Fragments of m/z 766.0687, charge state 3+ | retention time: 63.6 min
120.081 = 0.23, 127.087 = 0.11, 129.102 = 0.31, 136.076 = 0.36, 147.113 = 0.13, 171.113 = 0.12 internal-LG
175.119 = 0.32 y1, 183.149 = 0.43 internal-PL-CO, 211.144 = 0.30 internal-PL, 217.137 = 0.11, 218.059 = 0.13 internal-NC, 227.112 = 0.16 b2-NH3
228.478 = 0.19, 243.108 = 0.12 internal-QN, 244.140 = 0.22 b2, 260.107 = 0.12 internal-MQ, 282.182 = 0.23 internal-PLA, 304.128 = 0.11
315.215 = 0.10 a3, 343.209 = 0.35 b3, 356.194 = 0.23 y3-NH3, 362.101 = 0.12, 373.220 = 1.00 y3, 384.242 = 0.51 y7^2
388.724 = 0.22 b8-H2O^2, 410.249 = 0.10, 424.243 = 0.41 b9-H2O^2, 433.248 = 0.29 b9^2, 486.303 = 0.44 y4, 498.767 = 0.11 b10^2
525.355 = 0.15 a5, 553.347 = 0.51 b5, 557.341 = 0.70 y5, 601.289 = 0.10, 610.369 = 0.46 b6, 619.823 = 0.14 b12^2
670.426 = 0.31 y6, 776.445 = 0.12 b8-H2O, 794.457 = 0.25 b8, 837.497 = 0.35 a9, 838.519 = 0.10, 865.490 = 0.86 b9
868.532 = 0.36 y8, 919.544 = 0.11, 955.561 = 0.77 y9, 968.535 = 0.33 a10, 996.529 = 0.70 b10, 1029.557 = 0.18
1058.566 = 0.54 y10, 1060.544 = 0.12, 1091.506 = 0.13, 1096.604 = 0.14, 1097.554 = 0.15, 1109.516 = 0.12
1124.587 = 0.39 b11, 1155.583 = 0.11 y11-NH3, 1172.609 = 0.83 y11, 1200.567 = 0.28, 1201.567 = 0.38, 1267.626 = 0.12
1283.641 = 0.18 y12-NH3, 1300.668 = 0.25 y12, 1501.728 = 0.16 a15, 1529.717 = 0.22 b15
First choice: SRVPLGPSAMQNCSTPLALPTR
Match confidence: secure, 99%
Lower-ranked matches: none
Formula: C97H166N30O30S2; Monoisotopic mass: 2295.1828 Da; Cleavages seen: 17 of 21; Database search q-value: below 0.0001; Source protein: Kinesin-like protein KIF18B (KIF18B, Q86Y91)

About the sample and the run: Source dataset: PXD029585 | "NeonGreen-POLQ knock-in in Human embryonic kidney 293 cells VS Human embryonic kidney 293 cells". The biological source of the sample is Homo sapiens. Experimental condition: strain: HEK-293T; material: nuclear extract; extract: mNeonGreen-Trap immunoprecipitation. For digestion, trypsin was used. Instrument: Orbitrap Exploris 480, HCD.